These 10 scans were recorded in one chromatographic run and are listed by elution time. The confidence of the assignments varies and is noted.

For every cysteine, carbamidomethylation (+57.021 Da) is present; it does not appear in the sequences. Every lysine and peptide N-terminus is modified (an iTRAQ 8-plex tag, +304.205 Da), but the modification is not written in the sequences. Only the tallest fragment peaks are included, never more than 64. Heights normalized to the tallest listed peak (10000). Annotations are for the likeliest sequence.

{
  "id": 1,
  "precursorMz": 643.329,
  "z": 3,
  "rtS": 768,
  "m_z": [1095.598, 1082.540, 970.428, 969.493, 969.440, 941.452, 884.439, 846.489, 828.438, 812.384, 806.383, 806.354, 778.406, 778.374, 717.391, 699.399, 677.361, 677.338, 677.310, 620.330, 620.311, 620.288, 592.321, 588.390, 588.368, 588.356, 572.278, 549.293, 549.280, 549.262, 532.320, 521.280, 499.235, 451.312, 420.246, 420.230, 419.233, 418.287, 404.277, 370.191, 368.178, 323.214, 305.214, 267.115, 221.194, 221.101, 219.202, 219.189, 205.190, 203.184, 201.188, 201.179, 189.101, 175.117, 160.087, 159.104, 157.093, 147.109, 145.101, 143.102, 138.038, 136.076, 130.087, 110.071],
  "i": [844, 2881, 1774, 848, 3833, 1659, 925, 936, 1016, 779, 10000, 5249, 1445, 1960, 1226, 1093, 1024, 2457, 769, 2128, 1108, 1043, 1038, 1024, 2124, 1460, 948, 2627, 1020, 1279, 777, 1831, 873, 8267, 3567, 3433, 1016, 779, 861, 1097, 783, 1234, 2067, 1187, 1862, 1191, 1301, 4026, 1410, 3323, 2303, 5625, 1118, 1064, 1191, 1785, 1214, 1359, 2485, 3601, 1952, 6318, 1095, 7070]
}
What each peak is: {"451.31": "y1 +K", "588.37": "y2 +H", "420.25": "b1 +D", "549.28": "b2 +E", "620.31": "b3 +A", "677.34": "b4 +G", "806.38": "b5 +E", "969.44": "b6 +Y", "1082.54": "b7 +L", "699.40": "y3-H2O", "828.44": "y4-H2O", "521.28": "a2", "592.32": "a3", "941.45": "a6", "110.07": "Imm-H", "136.08": "Imm-Y", "305.21": "tag ion"}
Peptide call: DEAGEYLEEHK - almost certain
Molecular formula: C70[13C]14H130N20[15N]2O29
Order not shown by the fragments: none

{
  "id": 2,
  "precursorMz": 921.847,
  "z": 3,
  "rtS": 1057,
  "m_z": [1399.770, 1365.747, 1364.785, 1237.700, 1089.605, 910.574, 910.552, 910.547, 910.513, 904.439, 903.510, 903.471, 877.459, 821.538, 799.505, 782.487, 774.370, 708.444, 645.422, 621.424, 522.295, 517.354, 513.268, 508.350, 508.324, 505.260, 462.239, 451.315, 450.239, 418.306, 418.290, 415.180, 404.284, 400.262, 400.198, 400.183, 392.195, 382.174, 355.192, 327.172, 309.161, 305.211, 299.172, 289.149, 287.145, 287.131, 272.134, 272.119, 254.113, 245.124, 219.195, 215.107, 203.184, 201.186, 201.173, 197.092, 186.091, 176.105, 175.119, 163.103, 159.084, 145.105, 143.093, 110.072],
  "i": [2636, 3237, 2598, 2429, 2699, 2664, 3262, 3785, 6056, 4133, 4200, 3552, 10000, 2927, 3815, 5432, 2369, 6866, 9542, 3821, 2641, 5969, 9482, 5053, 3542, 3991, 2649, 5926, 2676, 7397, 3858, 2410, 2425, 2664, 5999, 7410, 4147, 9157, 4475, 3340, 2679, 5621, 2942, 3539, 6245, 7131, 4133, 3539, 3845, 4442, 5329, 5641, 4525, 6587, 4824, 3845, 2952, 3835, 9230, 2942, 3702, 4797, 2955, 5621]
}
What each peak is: {"451.32": "y1 +K", "508.35": "y2 +G", "621.42": "y3 +I", "708.44": "y4 +S", "821.54": "y5 +L", "1364.79": "y10", "418.29": "b1 +L", "645.42": "b3 +VQ", "782.49": "b4 +H", "910.55": "b5 +Q", "1399.77": "b9", "110.07": "Imm-H", "305.21": "tag ion"}
Peptide call: LVQHQPTQYPTSEELSIGK - almost certain
Molecular formula: C109[13C]14H199N31[15N]2O38
Order not shown by the fragments: V2-Q3, P6-Y9, P10-E14

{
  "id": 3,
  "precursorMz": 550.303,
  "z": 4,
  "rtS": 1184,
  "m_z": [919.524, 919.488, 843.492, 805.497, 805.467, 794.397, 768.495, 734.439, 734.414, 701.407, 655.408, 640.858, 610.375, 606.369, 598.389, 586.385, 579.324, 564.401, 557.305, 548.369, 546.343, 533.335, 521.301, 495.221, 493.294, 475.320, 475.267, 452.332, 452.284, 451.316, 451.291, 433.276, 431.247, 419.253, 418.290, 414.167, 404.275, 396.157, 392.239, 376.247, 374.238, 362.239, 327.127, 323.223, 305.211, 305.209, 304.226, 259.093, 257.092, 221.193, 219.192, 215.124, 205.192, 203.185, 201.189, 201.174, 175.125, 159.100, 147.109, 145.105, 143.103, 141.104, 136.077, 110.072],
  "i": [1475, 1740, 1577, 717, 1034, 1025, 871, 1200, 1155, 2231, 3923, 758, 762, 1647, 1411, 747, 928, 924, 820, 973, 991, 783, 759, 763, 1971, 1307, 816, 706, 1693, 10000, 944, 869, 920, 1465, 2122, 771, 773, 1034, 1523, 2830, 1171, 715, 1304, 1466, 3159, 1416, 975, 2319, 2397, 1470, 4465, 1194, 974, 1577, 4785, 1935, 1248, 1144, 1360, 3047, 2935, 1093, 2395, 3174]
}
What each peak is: {"451.32": "y1 +K", "598.39": "y2 +F", "655.41": "y3 +G", "768.50": "y4 +I", "392.24": "b1 +S", "493.29": "b2 +T", "606.37": "b3 +L", "734.44": "b4 +Q", "805.47": "b5 +A", "919.52": "b6 +N", "305.21": "tag ion"}
Peptide call: STLQANPNNSVIGFK - almost certain
Molecular formula: C83[13C]14H160N26[15N]2O29
Order not shown by the fragments: P7-V11

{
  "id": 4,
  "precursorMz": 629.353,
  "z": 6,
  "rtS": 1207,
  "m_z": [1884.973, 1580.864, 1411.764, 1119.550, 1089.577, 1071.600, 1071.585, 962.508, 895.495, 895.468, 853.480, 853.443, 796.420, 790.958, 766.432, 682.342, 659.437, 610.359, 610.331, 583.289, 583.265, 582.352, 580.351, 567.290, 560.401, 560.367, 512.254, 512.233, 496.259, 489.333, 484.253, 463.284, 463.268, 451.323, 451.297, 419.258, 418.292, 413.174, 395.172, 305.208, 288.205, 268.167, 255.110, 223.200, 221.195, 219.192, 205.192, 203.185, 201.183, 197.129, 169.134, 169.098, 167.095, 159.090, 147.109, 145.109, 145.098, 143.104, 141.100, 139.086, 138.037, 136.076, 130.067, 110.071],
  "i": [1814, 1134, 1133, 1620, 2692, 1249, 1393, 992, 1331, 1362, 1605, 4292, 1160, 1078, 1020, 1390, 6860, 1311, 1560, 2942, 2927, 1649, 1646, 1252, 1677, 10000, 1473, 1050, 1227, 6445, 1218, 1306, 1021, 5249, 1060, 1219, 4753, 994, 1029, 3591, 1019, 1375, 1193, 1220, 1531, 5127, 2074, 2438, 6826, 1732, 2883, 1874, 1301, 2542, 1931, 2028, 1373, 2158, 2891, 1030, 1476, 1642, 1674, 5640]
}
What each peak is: {"451.32": "y1 +K", "580.35": "y2 +E", "790.96": "y9 2+", "418.29": "b1 +L", "489.33": "b2 +A", "560.37": "b3 +A", "659.44": "b4 +V", "1071.60": "b10", "853.48": "y11-NH3 2+", "268.17": "internal-AVP", "413.17": "internal-PSGGGG"}
Peptide call: LAAVPSGGGGVAVAAAPVAGGGGAAPAAEAKEEK - about even

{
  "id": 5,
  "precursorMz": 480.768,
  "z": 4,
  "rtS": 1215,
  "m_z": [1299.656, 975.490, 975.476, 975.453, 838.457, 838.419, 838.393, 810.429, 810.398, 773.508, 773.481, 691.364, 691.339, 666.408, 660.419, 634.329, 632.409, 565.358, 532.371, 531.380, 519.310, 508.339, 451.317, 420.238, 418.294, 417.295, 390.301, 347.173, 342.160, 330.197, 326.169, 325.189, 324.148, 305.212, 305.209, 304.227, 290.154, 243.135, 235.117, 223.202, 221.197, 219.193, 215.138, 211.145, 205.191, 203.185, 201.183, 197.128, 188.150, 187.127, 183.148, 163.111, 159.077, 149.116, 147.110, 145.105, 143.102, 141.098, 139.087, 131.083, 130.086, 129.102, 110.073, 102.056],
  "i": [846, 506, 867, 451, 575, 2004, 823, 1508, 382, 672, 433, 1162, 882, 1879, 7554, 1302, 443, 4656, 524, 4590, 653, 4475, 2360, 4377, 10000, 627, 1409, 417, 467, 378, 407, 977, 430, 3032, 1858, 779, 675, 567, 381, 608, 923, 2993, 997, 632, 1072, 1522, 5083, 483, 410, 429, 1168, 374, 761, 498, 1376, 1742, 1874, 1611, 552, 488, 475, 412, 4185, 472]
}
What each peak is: {"451.32": "y1 +K", "508.34": "y2 +G", "420.24": "b1 +D", "519.31": "b2 +V", "634.33": "b3 +D", "691.36": "b4 +G", "838.42": "b5 +F", "975.49": "b6 +H", "1299.66": "b9 +PLN", "810.43": "a5", "325.19": "internal-PLN", "110.07": "Imm-H", "305.21": "tag ion"}
Peptide call: DVDGFHPLNIGK - almost certain
Molecular formula: C73[13C]14H138N22[15N]2O24
Order not shown by the fragments: P7-N9

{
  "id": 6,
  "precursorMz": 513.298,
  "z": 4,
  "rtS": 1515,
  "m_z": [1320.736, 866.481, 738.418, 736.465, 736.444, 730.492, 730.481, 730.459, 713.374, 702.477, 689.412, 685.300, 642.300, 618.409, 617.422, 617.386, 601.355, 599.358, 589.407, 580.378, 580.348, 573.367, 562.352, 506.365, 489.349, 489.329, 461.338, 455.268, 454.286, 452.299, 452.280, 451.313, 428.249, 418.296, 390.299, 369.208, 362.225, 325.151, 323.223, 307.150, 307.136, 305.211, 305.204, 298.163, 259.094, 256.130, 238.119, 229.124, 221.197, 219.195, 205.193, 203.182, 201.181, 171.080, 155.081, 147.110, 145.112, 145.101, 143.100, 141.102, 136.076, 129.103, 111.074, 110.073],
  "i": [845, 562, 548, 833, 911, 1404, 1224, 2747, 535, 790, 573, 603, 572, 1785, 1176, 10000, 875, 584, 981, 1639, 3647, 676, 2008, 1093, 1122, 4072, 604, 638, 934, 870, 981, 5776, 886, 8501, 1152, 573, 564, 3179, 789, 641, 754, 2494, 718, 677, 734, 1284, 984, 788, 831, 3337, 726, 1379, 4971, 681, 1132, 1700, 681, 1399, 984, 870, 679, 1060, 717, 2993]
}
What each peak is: {"451.31": "y1 +K", "580.35": "y2 +E", "736.44": "y4 +GV", "418.30": "b1 +L", "489.33": "b2 +A", "617.39": "b3 +Q", "562.35": "y2-H2O", "390.30": "a1", "461.34": "a2", "369.21": "internal-LPGT", "305.21": "tag ion"}
Peptide call: LAQLPGTSIEGVEK - highly likely
Molecular formula: C77[13C]14H156N22[15N]2O28
Order not shown by the fragments: L4-E10, G11-V12

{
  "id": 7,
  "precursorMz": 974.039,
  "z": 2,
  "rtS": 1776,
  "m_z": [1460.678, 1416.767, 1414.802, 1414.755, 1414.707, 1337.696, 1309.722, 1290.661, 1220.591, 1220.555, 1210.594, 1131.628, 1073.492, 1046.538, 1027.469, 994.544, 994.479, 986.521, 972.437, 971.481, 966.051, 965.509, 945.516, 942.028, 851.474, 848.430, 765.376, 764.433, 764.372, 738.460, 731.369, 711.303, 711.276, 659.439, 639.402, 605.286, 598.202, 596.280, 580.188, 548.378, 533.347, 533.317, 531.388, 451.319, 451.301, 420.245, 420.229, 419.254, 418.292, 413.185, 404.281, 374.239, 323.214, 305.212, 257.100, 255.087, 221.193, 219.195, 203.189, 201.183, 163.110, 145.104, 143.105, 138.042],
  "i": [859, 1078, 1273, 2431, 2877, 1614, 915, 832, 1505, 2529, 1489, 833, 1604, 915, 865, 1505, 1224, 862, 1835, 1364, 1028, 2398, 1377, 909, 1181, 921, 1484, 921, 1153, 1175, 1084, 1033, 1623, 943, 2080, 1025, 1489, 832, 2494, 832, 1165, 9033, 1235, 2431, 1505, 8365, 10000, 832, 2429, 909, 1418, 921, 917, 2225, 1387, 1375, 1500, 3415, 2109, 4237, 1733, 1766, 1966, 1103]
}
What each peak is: {"451.32": "y1 +K", "639.40": "y3 +ST", "738.46": "y4 +V", "1131.63": "y7 +ETY", "1414.76": "y9 +PW", "764.43": "y10 2+ +I", "420.25": "b1 +D", "533.32": "b2 +I", "945.52": "b5 +PWE", "1046.54": "b6 +T", "1290.66": "b8-H2O", "965.51": "prec-NH3 2+", "413.19": "internal-PWE", "305.21": "tag ion"}
Peptide call: DIPWETYVSTK - almost certain
Molecular formula: C76[13C]14H139N19[15N]2O26
Order not shown by the fragments: P3-W4, S9-T10

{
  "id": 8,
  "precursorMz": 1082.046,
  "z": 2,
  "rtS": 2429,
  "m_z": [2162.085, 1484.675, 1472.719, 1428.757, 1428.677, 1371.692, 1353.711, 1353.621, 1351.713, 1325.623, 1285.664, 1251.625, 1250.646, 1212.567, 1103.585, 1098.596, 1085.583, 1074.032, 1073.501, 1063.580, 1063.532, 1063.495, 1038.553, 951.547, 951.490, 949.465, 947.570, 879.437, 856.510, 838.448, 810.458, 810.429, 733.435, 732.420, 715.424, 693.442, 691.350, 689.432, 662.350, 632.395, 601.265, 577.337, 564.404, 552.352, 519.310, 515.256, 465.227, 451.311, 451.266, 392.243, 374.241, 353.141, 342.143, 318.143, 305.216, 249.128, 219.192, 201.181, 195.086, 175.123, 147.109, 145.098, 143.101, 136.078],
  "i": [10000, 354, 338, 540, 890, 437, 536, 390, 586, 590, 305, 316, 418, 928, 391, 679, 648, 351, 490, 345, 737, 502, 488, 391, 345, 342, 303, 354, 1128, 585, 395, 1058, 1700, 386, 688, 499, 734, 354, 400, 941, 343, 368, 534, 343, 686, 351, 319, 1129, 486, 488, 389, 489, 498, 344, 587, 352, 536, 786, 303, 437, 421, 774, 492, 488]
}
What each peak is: {"451.27": "y3 +LYR", "810.43": "y6 +MVE", "1212.57": "y10", "1325.62": "y11 +L", "1472.72": "y12 +F", "392.24": "b1 +S", "838.45": "b5", "1038.55": "b7 +LS", "1484.68": "b11", "662.35": "y5-NH3", "136.08": "Imm-Y"}
Peptide call: SGQNFLSAEDMVELYR - highly likely
Molecular formula: C87[13C]7H147N24[15N]O31S
Order not shown by the fragments: G2-N4, A8-D10, V12-E13, L14-R16

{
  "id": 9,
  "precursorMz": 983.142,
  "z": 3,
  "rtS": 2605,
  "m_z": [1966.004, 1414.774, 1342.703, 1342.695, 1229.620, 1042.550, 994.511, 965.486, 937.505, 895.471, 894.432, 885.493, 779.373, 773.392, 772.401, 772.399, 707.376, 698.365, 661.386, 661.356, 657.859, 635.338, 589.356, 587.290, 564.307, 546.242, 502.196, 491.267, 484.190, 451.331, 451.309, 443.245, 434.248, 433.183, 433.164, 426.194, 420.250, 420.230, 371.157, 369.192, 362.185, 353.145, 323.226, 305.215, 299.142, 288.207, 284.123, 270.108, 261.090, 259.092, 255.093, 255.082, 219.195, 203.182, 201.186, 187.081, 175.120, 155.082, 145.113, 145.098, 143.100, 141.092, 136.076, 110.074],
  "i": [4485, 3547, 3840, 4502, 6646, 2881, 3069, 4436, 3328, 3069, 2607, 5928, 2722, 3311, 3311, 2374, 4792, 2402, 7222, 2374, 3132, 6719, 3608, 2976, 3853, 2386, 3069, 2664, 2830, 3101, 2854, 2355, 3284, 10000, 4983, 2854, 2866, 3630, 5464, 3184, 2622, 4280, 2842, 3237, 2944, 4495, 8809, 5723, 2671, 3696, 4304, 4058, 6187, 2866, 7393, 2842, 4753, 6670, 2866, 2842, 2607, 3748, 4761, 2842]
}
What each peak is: {"433.18": "y4", "564.31": "b2 +CV", "635.34": "b3 +A", "772.40": "b4 +H", "885.49": "b5 +L", "443.25": "b5 2+", "1229.62": "b9", "1342.70": "b10 +I", "707.38": "b11 2+ +A", "894.43": "b14 2+ +VCD", "261.09": "y2-H2O", "434.25": "b5-H2O 2+", "698.37": "b11-H2O 2+", "270.11": "internal-PGD", "284.12": "internal-PGE", "371.16": "internal-PGDT", "502.20": "internal-PGDTM", "110.07": "Imm-H"}
Peptide call: CVAHLTGEGIAVCDLPGDTMLPGEM - highly likely
Molecular formula: C117[13C]7H203N32[15N]O41S4
Order not shown by the fragments: C1-V2, T6-G9, V12-D14, L15-L21, P22-M25

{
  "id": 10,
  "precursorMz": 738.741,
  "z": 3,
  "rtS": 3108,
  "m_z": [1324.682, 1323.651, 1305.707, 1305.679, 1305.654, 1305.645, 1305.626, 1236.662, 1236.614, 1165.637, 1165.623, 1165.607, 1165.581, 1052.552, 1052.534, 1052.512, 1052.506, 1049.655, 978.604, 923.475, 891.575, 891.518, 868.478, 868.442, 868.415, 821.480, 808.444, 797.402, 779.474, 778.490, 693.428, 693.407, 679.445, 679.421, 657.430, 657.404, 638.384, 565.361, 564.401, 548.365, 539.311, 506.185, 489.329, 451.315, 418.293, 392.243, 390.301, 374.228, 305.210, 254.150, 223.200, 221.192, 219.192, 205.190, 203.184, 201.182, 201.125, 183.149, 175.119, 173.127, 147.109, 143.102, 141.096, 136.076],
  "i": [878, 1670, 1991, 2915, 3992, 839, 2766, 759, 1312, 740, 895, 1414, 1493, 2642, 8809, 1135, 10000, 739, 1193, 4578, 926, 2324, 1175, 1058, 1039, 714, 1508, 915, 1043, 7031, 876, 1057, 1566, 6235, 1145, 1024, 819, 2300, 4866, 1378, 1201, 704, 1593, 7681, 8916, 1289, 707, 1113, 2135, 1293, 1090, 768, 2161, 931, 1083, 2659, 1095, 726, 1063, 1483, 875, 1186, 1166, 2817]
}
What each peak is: {"451.32": "y1 +K", "564.40": "y2 +L", "679.42": "y3 +D", "778.49": "y4 +V", "891.58": "y5 +I", "978.60": "y6 +S", "1049.66": "y7 +A", "418.29": "b1 +I", "565.36": "b2 +F", "693.43": "b3 +Q", "808.44": "b4 +D", "923.48": "b5 +D", "1052.51": "b6 +E", "1165.61": "b7 +L", "1236.61": "b8 +A", "1323.65": "b9 +S", "1305.65": "b9-H2O", "390.30": "a1", "506.19": "internal-FQDD", "305.21": "tag ion"}
Peptide call: IFQDDELASIVDLK - almost certain
Molecular formula: C86[13C]14H164N22[15N]2O31
Order not shown by the fragments: none

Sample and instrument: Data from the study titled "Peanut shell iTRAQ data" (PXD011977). The sample originates from Arachis hypogaea. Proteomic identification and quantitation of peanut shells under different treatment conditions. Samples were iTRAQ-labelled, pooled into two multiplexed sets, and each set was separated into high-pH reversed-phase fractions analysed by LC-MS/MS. Digestion: trypsin. MS used: TripleTOF 5600.